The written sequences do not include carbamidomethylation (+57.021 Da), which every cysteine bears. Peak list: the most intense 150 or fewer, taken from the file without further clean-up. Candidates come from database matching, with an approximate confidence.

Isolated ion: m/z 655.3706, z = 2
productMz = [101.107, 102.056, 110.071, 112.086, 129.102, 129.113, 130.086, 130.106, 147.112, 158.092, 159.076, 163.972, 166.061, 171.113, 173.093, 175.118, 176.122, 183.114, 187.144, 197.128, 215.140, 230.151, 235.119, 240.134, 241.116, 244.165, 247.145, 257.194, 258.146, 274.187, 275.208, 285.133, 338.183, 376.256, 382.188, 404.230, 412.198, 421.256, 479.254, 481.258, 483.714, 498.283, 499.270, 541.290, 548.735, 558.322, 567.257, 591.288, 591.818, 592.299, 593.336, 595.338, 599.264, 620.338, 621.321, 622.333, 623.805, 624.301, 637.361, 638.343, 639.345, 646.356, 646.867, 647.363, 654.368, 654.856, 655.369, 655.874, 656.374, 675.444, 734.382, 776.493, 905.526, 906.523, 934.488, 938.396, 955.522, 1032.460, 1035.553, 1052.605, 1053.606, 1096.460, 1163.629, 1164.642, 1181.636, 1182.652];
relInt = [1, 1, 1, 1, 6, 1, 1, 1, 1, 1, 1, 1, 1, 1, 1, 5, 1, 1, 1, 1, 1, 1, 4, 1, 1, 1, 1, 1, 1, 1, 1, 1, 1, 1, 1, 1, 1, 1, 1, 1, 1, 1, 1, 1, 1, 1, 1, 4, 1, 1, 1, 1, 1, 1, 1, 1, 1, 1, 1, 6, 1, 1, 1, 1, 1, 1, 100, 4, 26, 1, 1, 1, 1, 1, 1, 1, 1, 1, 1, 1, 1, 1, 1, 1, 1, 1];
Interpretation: KEFETVTVTKK (confidence 99%)
Mods: none | Precursor error: -1.7 ppm | Share of listed intensity explained: 64% | Neutral mass: 1308.727 Da
Annotation: [(101.11, "a(1)+"), (102.06, "E immonium"), (129.10, "y(1)-H2O+"), (130.09, "y(1)-NH3+"), (130.11, "y(1)-H2O+ isotope"), (147.11, "y(1)+"), (230.15, "a(2)+"), (240.13, "b(2)-H2O+"), (241.12, "b(2)-NH3+"), (258.15, "b(2)+"), (275.21, "y(2)+"), (376.26, "y(3)+"), (646.36, "precursor-H2O++"), (646.87, "precursor-NH3++"), (655.37, "precursor++"), (655.87, "precursor++ isotope"), (675.44, "y(6)+"), (734.38, "b(6)+"), (776.49, "y(7)+"), (905.53, "y(8)+"), (906.52, "y(8)+ isotope"), (934.49, "b(8)+"), (1035.55, "b(9)+"), (1052.61, "y(9)+"), (1053.61, "y(9)+ isotope"), (1163.63, "b(10)+"), (1164.64, "b(10)+ isotope"), (1181.64, "y(10)+")]

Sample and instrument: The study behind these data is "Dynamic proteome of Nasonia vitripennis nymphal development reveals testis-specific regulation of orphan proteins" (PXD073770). The sample was obtained from Nasonia vitripennis. Proteins were digested with trypsin. Spectra were acquired on Q Exactive HF.